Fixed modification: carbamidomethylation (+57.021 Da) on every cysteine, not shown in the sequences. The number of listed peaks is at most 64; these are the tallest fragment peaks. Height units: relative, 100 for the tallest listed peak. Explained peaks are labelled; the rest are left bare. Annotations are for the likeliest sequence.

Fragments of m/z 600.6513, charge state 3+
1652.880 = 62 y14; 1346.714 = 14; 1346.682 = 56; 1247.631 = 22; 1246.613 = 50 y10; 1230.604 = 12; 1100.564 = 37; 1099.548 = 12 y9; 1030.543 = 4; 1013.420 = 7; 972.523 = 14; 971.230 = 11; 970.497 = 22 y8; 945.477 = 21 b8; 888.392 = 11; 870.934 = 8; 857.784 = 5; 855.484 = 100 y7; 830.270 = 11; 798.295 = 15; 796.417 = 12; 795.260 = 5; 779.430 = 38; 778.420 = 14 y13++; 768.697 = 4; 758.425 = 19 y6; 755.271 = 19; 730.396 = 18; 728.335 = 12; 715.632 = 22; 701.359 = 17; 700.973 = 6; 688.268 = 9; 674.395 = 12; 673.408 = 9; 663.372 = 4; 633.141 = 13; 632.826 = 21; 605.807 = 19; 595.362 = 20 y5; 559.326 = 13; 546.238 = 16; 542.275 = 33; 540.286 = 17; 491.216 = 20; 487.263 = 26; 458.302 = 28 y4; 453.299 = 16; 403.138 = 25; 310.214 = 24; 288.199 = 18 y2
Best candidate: FPPIVFEDPYHVALR
P(correct): 0.99
PTMs: none; Explained intensity: 36%; Backbone bonds with an ion: 10 of 14; Measured neutral mass: 1798.932 Da

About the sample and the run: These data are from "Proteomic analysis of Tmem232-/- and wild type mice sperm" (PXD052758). The biological material was derived from Mus musculus. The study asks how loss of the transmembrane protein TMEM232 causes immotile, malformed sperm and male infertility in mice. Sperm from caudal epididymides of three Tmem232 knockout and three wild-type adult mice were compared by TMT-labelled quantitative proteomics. Conditions of this sample: material: sperm from caudal epididymis; time: 8 weeks old; multiplexed genotypes: Tmem232 knockout and wild type. Peptides were produced with trypsin as the protease. Tandem mass spectra were obtained on timsTOF Pro. The peak lists were processed by MaxQuant, which moves fragments of known charge to their 1+ m/z.